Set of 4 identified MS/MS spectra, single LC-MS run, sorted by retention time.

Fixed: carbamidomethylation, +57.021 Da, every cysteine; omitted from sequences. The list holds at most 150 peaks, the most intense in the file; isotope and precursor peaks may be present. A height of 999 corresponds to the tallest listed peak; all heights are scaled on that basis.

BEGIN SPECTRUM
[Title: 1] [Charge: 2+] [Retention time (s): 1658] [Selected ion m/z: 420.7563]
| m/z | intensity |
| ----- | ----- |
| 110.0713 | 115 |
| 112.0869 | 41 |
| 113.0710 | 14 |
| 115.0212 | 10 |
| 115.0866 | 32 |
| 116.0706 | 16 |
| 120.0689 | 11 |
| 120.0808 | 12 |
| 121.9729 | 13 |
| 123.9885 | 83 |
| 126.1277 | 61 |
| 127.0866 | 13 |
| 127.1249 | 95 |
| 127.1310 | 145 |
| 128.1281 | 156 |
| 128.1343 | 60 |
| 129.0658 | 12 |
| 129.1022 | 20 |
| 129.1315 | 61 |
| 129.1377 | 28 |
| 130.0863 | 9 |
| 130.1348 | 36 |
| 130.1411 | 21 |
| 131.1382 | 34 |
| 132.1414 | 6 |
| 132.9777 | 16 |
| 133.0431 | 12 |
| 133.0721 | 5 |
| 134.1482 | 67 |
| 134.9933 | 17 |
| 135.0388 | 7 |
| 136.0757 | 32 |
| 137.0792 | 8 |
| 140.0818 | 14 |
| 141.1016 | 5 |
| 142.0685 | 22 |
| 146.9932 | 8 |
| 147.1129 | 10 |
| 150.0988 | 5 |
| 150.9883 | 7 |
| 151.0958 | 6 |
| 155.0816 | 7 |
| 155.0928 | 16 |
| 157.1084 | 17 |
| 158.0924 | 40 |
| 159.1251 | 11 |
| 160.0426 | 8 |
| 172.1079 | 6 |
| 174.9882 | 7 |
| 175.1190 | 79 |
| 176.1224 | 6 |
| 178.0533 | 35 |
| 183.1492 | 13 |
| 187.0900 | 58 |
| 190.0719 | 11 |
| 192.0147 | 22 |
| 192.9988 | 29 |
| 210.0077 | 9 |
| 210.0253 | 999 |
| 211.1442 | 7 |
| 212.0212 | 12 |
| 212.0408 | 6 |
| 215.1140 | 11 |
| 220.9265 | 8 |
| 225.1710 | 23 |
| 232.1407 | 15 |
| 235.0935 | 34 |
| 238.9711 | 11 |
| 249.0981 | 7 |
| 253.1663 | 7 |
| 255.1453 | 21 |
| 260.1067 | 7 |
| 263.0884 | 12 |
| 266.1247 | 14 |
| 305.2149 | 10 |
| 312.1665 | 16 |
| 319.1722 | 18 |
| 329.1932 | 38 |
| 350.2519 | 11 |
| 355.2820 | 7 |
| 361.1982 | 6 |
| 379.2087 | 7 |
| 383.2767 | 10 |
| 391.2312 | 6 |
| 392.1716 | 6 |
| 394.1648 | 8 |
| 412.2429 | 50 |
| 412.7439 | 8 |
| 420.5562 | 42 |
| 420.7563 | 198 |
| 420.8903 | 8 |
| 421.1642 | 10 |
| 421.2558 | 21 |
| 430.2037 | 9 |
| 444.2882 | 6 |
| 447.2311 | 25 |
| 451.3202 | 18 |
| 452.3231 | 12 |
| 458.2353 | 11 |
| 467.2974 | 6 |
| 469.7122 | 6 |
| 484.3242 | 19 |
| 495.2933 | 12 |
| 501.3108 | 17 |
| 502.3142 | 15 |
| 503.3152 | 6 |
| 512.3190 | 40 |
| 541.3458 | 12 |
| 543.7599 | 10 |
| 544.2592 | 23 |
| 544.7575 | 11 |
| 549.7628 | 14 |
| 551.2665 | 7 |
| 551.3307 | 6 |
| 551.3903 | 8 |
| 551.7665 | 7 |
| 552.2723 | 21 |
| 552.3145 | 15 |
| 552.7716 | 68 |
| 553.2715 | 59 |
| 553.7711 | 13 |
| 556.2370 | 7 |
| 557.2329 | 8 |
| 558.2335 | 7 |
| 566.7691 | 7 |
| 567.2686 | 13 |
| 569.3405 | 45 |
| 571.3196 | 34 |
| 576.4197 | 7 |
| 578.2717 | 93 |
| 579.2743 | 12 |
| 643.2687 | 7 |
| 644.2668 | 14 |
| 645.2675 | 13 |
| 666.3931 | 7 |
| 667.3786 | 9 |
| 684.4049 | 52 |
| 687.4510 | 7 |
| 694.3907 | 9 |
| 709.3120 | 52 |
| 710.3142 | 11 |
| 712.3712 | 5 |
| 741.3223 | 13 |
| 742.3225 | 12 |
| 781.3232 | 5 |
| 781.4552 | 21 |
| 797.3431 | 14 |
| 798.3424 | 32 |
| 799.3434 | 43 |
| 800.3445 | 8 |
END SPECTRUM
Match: RLLEGPR
Reliability: 0.90
Not ruled out: none
Molecular formula: C36H65N13O10; Bond coverage: 6 of 6
What each peak is:
420.7563: precursor^2
175.1190: y1
684.4049: y6
412.2429: precursor-NH3^2
569.3405: b5
112.0869: imm R-NH3
512.3190: b4
158.0924: y1-NH3
329.1932: y3
571.3196: y5
421.2558: precursor^2 isotope
255.1453: y2-NH3
484.3242: a4
157.1084: y1-H2O
312.1665: y3-NH3
552.3145: b5-NH3
541.3458: a5
495.2933: b4-NH3
458.2353: y4
383.2767: b3
667.3786: y6-NH3
412.7439: precursor-NH3^2 isotope
253.1663: b2-NH3
355.2820: a3
666.3931: b6
551.3307: b5-H2O
176.1224: y1 isotope

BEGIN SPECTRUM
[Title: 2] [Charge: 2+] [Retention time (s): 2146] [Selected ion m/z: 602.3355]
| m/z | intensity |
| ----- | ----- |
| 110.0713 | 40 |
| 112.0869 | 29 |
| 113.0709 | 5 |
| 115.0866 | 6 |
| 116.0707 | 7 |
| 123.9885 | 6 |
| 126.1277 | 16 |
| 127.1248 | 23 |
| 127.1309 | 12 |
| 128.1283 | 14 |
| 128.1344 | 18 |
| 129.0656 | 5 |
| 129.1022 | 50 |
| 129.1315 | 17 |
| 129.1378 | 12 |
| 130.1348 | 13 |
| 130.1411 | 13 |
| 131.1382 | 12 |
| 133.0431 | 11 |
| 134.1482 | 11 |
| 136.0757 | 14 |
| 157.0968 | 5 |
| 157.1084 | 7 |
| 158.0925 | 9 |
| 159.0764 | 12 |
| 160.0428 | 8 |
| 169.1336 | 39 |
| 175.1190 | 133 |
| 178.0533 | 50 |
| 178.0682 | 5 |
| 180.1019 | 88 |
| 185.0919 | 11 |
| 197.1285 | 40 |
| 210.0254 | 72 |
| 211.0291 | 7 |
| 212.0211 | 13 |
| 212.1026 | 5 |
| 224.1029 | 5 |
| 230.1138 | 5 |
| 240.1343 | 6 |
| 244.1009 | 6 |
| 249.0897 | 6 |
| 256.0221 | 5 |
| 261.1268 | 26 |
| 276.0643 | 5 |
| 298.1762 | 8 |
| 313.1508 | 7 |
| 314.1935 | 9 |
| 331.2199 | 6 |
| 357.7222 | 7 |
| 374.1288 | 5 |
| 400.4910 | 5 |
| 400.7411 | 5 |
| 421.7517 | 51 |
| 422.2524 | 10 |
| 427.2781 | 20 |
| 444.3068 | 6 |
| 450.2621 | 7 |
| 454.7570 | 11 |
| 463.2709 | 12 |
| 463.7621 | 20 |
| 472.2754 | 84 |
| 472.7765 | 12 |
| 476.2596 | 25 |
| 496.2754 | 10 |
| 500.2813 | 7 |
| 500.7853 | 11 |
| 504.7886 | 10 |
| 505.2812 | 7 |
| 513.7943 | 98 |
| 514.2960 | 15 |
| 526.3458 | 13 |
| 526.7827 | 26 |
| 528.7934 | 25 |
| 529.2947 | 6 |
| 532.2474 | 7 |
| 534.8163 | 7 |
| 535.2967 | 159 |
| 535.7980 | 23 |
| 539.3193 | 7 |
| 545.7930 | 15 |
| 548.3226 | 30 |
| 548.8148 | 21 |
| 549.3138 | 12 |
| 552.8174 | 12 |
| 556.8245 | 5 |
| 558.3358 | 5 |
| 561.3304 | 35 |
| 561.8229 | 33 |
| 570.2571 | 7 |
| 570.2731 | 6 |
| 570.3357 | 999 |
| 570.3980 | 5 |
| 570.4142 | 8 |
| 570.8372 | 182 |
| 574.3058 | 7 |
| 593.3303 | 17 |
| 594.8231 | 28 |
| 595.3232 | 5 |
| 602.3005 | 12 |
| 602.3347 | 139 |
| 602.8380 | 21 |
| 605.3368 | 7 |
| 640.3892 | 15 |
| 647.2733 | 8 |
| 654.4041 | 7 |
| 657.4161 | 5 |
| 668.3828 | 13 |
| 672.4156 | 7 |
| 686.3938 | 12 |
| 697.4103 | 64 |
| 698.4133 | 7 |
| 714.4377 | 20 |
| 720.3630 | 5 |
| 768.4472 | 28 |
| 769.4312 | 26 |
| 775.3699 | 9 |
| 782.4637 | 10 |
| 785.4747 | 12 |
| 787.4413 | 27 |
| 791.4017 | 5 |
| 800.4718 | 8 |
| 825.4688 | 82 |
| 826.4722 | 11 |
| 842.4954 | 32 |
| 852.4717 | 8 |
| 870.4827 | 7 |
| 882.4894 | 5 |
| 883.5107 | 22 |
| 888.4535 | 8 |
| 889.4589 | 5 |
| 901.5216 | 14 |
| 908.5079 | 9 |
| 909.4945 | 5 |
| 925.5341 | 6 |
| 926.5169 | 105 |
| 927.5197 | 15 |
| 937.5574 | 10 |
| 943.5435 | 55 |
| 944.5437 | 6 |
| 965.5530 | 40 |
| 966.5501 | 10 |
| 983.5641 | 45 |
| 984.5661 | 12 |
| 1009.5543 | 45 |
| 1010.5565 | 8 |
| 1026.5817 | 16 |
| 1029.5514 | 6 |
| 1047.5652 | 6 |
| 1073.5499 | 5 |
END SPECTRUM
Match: LM[+15.9949]TGAGNVLRR
Reliability: 0.99
Not ruled out: none
Molecular formula: C49H90N18O15S; Bond coverage: 9 of 10
What each peak is:
570.3357: precursor-CH4SO^2
570.8372: precursor-CH4SO^2 isotope
602.3347: precursor^2
175.1190: y1
926.5169: y9-NH3
513.7943: y10-CH4SO^2
472.2754: y9^2
825.4688: y8-NH3
697.4103: y6-NH3
943.5435: y9
421.7517: y8^2
965.5530: b10-CH4SO
197.1285: b2-CH4SO
842.4954: y8
112.0869: imm R-NH3
768.4472: y7-NH3
261.1268: b2
602.8380: precursor^2 isotope
463.7621: y9-NH3^2
714.4377: y6
427.2781: y3-NH3
593.3303: precursor-H2O^2
1026.5817: y10-CH4SO
545.7930: y10^2
927.5197: y9-NH3 isotope
640.3892: y5-NH3
514.2960: y10-CH4SO^2 isotope
526.3458: y4-NH3
785.4747: y7
472.7765: y9^2 isotope
463.2709: y9-H2O^2
826.4722: y8-NH3 isotope
966.5501: b10-CH4SO isotope
422.2524: y8^2 isotope
158.0925: y1-NH3
314.1935: y2-NH3
298.1762: b3-CH4SO
357.7222: y6^2
698.4133: y6-NH3 isotope
157.1084: y1-H2O
1029.5514: b10
925.5341: y9-H2O
444.3068: y3
944.5437: y9 isotope
331.2199: y2
230.1138: int. TGA
1073.5499: y10-NH3
212.1026: int. TGA-H2O
657.4161: y5

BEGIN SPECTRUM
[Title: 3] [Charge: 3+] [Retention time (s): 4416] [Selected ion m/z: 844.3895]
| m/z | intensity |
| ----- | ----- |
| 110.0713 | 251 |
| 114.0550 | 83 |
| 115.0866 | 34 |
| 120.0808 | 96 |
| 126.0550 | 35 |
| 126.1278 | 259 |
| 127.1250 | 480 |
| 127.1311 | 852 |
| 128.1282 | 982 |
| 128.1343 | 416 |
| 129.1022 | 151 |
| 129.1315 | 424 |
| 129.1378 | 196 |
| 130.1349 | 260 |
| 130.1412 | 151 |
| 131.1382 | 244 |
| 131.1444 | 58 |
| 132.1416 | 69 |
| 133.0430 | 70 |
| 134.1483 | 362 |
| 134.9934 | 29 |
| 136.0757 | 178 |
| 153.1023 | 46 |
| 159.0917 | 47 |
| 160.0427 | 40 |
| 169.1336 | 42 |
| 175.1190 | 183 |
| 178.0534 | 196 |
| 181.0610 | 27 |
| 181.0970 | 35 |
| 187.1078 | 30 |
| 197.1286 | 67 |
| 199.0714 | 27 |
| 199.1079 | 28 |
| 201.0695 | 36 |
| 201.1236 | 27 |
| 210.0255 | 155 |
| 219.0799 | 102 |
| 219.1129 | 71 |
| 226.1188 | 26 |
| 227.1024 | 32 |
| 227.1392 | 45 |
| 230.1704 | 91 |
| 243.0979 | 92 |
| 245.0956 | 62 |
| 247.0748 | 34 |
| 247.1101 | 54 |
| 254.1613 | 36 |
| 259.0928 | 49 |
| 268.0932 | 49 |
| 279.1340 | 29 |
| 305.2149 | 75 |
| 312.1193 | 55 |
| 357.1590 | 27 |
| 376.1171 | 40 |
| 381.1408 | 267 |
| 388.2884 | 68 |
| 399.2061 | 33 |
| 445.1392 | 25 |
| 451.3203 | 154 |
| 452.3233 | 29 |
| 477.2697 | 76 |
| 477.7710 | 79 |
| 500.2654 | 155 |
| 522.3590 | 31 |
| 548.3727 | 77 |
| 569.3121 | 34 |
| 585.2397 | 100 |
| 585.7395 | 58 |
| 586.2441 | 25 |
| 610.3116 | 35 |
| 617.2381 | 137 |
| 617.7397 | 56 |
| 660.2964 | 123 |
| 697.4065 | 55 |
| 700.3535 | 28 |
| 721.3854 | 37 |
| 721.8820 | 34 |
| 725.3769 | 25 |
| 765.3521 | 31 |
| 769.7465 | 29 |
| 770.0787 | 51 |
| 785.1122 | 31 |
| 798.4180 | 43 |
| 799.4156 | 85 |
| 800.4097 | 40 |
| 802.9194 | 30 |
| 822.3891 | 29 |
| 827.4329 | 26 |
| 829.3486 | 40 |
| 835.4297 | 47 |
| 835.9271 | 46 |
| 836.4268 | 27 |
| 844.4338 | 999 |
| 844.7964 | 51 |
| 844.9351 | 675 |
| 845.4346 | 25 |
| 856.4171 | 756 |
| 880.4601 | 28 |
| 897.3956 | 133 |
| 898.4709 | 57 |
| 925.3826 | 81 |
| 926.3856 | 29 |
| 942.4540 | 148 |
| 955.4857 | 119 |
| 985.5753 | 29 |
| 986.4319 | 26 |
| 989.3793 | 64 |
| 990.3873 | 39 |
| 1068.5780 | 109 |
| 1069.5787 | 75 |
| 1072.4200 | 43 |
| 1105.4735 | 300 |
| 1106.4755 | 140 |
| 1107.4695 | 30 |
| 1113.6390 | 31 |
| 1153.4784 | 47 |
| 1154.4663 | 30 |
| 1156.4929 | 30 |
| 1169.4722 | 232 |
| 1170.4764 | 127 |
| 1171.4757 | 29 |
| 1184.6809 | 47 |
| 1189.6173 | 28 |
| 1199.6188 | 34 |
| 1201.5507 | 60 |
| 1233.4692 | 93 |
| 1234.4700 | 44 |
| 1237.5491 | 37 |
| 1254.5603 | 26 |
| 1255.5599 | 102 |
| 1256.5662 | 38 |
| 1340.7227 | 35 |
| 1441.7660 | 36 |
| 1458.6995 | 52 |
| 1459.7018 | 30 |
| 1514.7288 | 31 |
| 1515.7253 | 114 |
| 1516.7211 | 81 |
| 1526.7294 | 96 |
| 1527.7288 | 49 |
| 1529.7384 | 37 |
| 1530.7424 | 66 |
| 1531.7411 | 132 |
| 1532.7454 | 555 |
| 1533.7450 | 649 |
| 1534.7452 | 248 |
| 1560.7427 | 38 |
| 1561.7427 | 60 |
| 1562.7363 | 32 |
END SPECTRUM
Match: EEIKPVMALGMVPM[+15.9949]CSYQM[+15.9949]ER
Reliability: 0.90
Not ruled out: none
Molecular formula: C106H175N27O34S5; Bond coverage: 11 of 20
What each peak is:
1169.4722: y9-CH4SO
175.1190: y1
136.0757: imm Y
500.2654: b4
617.2381: y9^2
1170.4764: y9-CH4SO isotope
1068.5780: b10
585.2397: y9-CH4SO^2
1233.4692: y9
925.3826: y7-CH4SO
1069.5787: b10 isotope
133.0430: imm C(cam)
989.3793: y7
1201.5507: y20^2
585.7395: y9-CH4SO^2 isotope
898.4709: b8
617.7397: y9^2 isotope
259.0928: b2
1234.4700: y9 isotope
1072.4200: y8-CH4SO
829.3486: y6
990.3873: y7 isotope
1199.6188: b11
765.3521: y6-CH4SO
1171.4757: y9-CH4SO 2nd isotope
926.3856: y7-CH4SO isotope
880.4601: b8-H2O
827.4329: b7
586.2441: y9-CH4SO^2 2nd isotope

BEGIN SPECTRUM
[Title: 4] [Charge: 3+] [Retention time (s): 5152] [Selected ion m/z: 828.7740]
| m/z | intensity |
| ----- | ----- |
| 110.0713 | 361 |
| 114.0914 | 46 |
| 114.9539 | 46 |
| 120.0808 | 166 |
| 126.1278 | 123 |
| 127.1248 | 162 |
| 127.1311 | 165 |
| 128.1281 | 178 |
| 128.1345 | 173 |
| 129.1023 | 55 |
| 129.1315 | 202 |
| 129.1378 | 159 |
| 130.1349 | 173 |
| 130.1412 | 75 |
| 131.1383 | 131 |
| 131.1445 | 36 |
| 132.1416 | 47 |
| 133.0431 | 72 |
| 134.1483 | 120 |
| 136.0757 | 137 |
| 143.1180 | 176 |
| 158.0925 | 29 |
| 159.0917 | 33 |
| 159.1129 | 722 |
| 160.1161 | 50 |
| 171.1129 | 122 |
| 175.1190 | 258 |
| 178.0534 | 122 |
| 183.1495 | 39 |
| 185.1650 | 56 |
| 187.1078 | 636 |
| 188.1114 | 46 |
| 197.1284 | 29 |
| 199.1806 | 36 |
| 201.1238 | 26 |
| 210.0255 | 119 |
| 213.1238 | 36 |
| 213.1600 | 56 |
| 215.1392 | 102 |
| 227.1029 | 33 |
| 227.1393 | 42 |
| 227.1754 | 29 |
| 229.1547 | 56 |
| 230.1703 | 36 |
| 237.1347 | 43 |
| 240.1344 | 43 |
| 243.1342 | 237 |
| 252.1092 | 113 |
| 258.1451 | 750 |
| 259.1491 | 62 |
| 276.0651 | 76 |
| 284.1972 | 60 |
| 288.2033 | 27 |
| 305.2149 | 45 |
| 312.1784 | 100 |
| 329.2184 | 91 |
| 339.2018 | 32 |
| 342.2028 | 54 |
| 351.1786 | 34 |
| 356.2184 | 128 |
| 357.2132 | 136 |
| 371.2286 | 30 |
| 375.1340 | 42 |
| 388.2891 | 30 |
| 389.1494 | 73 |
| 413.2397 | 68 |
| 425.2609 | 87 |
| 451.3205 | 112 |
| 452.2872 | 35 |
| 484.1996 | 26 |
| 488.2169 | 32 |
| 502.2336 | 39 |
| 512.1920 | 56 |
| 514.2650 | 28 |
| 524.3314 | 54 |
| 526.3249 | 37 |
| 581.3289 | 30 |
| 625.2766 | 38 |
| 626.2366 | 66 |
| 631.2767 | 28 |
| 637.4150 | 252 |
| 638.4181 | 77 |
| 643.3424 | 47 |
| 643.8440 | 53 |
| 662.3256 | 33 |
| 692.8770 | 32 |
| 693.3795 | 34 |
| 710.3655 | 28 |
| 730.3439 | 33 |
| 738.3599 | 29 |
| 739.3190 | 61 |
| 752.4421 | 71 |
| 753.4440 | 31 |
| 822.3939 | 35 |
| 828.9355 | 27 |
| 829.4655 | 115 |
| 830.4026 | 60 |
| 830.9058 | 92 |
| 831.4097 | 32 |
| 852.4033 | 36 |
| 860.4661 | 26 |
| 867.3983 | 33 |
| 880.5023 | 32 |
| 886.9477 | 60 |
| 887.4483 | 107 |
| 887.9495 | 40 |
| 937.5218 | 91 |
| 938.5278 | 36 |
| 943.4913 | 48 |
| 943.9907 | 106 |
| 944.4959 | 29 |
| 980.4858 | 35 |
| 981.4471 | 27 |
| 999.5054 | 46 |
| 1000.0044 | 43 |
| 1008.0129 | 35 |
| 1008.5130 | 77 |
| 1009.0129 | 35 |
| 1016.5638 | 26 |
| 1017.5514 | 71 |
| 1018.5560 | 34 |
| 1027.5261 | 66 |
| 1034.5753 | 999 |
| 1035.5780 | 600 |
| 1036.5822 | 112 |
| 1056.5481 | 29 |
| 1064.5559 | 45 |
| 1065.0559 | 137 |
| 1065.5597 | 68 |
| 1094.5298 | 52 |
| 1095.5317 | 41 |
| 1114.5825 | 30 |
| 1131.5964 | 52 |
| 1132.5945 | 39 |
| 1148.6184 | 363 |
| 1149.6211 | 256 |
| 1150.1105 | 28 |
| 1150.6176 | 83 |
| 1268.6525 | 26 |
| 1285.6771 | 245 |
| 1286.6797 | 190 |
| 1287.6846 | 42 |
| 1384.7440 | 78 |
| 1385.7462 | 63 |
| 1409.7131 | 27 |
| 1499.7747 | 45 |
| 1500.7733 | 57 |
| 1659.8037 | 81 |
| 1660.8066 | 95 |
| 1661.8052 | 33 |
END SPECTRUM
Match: SVAVLELICDVHNPGQDLVIHR
Reliability: 0.99
Not ruled out: none
Molecular formula: C108H178N32O33S; Bond coverage: 20 of 21
What each peak is:
1034.5753: y9
258.1451: b3
159.1129: a2
187.1078: b2
1035.5780: y9 isotope
1148.6184: y10
110.0713: imm H
175.1190: y1
1149.6211: y10 isotope
637.4150: y5
1285.6771: y11
243.1342: int. LE
1286.6797: y11 isotope
143.1180: int. VA-CO
357.2132: b4
356.2184: int. LEL
171.1129: int. VA
252.1092: int. HN
1036.5822: y9 2nd isotope
887.4483: y15^2 isotope
943.9907: y16^2 isotope
215.1392: int. LE-CO
312.1784: y2
1660.8066: y14 isotope
830.9058: y14^2 isotope
329.2184: a4
937.5218: y8
425.2609: y3
1150.6176: y10 2nd isotope
1659.8037: y14
1384.7440: y12
638.4181: y5 isotope
1008.5130: y17^2 isotope
276.0651: int. CD
389.1494: int. ICD
133.0431: imm C(cam)
1017.5514: y9-NH3
752.4421: y6
413.2397: int. AVLE
1385.7462: y12 isotope
259.1491: b3 isotope
886.9477: y15^2
284.1972: int. AVL
830.4026: y14^2
1500.7733: y13 isotope
213.1600: int. VL
185.1650: int. VL-CO
512.1920: int. CDVH
342.2028: int. VLE
524.3314: y4
643.8440: y11^2 isotope
1131.5964: y10-NH3
160.1161: a2 isotope
943.4913: y16^2
643.3424: y11^2
188.1114: b2 isotope
999.5054: y17-NH3^2
1499.7747: y13
1064.5559: y18^2
237.1347: int. VH
240.1344: b3-H2O
1000.0044: y17-NH3^2 isotope
375.1340: int. CDV
1287.6846: y11 2nd isotope
887.9495: y15^2 2nd isotope
502.2336: int. LICD
1132.5945: y10-NH3 isotope
199.1806: int. LI-CO
938.5278: y8 isotope
1008.0129: y17^2
1009.0129: y17^2 2nd isotope
452.2872: b5-H2O
351.1786: int. VHN
693.3795: y12^2 isotope
1018.5560: y9-NH3 isotope
1661.8052: y14 2nd isotope
831.4097: y14^2 2nd isotope
488.2169: int. ICDV
692.8770: y12^2
880.5023: y7
339.2018: b4-H2O
753.4440: y6 isotope
581.3289: b6-H2O
158.0925: y1-NH3
944.4959: y16^2 2nd isotope
227.1754: int. LI
1016.5638: y9-H2O
1268.6525: y11-NH3

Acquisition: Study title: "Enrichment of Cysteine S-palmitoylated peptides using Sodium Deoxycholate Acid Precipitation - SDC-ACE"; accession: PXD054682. The study covers Acyrthosiphon pisum and Mus musculus. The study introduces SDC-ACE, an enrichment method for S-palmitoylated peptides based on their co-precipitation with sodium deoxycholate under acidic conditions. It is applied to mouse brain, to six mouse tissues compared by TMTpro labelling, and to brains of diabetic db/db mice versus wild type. Carbonate membrane enrichment, NEM blocking of free cysteines, Lys-C/trypsin digestion, TMTpro labelling, SDC acid precipitation, DTT de-palmitoylation and iodoacetamide alkylation, high-pH RP fractionation into 20 fractions; nanoLC C18, Orbitrap Exploris 480, HCD. The sample: material: tissue membrane protein fraction (pooled TMT mix of six tissues); tmt channels: kidney, heart, brain, liver, brown adipose tissue, white adipose tissue (2 replicates each), tissue mixture; extract: SDC-ACE enriched de-palmitoylated peptides; method: TMTpro labelling, high pH RP fractionation, Orbitrap Exploris 480, HCD; fraction: high pH fraction 02. Peptides were generated by digestion with trypsin. The technique used to fragment the peptides was HCD.